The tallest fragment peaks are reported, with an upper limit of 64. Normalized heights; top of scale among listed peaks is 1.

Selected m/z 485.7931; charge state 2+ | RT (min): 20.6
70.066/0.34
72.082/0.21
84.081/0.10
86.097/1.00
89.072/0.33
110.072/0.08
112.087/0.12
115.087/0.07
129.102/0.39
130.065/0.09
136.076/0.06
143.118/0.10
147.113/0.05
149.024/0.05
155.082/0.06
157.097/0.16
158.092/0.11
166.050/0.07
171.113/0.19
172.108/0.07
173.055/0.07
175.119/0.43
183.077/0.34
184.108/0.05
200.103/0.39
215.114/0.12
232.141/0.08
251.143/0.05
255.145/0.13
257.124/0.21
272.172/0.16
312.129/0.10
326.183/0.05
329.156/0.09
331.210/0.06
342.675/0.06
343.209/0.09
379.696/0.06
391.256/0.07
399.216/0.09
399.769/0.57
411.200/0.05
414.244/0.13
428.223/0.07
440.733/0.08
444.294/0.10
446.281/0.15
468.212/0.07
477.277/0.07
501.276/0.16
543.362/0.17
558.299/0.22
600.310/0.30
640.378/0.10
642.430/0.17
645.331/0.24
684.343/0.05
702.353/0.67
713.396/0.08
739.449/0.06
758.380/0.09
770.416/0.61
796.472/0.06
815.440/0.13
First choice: GDRVVIVGR (0.99)
Chemical formula: C41H75N15O12
Calculated monoisotopic mass: 969.5720 Da
Precursor mass error: -0.3 ppm
Backbone bonds with an ion: 7 of 8
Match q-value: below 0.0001
Organism: Frankia alni
Neutral mass: 969.572 Da
Stretches of unproven order: G1-D2
Fragment assignments: 86.10 (immonium L/I); 399.77 (y7^2); 175.12 (y1); 72.08 (immonium V); 543.36 (y5); 642.43 (y6); 255.15 (b5-H2O^2); 112.09 (immonium R-NH3); 215.11 (y2-NH3); 158.09 (y1-NH3); 640.38 (b6); 444.29 (y4); 312.13 (b3-NH3); 329.16 (b3); 232.14 (y2); 428.22 (b4); 391.26 (y7-NH3^2); 173.06 (b2); 477.28 (precursor-NH3^2); 331.21 (y3); 796.47 (b8); 739.45 (b7); 411.20 (b4-NH3)
Probably co-isolated: GVIGSGPTAGR/2 at m/z 486.27, with 157.10 (b2); 501.28 (y5); 558.30 (y6); 645.33 (y7); 702.35 (y8); 815.44 (y9)

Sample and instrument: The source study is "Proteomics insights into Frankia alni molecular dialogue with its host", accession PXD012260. The sample is from Frankia alni ACN14a. Conditions of this sample: strain: ACN14a. Digestion protease: trypsin. Instrument | Q Exactive.